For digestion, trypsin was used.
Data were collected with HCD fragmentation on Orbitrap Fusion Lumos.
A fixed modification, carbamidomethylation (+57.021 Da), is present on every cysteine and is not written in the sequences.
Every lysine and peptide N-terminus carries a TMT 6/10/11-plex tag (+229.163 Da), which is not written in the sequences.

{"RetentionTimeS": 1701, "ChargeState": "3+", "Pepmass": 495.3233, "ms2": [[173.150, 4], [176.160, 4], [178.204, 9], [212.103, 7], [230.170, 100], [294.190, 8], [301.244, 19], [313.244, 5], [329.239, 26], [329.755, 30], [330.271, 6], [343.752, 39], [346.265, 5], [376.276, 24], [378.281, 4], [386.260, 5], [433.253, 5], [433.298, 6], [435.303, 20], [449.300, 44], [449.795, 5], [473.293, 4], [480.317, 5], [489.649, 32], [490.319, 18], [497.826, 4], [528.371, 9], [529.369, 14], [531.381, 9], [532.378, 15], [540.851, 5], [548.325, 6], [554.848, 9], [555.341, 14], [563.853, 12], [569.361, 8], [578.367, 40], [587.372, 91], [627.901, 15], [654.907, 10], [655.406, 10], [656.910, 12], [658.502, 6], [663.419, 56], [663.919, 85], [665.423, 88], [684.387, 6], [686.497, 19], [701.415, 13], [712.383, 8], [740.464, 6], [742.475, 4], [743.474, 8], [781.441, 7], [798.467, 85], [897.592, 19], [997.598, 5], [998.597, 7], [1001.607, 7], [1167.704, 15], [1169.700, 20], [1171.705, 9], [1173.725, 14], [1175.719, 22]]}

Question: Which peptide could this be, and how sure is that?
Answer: VKPNPNK (confidence 0.99)

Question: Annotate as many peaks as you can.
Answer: 376.28 y1, 490.32 y2, 587.37 y3, 294.19 y3^2+, 701.42 y4, 798.47 y5, 578.37 y6^2+, 329.24 b1, 686.50 b2, 343.75 b2^2+, 897.59 b4, 449.30 b4^2+, 497.83 b5^2+, 554.85 b6^2+, 473.29 y2-17, 569.36 y3-18, 684.39 y4-17, 781.44 y5-17, 301.24 a1, 658.50 a2, 489.65 precursor-17^3+, 212.10 internal PN, 230.17 cleaved tag

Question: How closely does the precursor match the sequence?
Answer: Error in ppm: -0.7 (calculated m/z 495.3236).